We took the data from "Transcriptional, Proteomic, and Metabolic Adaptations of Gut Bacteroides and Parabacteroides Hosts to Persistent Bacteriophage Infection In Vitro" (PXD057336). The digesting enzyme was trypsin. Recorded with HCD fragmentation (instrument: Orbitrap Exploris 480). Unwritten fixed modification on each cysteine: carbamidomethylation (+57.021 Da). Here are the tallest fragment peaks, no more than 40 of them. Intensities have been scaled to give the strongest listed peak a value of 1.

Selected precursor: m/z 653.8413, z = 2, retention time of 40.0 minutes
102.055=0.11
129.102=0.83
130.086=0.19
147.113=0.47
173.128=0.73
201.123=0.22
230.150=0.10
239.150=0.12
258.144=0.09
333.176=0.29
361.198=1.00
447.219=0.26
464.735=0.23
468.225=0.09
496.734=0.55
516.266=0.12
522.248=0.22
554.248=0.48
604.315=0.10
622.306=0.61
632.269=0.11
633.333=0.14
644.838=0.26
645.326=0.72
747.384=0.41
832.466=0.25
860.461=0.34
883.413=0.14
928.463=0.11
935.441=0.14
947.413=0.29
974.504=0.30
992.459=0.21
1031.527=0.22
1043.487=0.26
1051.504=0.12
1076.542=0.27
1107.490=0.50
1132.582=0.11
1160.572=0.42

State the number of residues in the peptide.
11 residues long.

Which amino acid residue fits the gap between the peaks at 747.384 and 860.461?
Taking the difference yields 113.077, in agreement with leucine or isoleucine (L/I), residue mass 113.084.

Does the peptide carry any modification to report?
No, there is none to report.

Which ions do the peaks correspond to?
147.113  y(1) +K
333.176  y(3) +GE
447.219  y(4) +N
1051.504  y(9)
633.333  b(5)
747.384  b(6) +N
860.461  b(7) +I
974.504  b(8) +N
1031.527  b(9) +G
516.266  b(9) 2+
1160.572  b(10) +E
129.102  y(1)-H2O
130.086  y(1)-NH3
258.144  y(2)-H2O
239.150  b(2)-NH3
832.466  a(7)
644.838  precursor-H2O 2+
645.326  precursor-NH3 2+
102.055  imm E

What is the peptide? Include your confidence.
VRDVYNINGEK
Confidence: 0.99

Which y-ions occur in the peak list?
y1, y3, y4 and y9.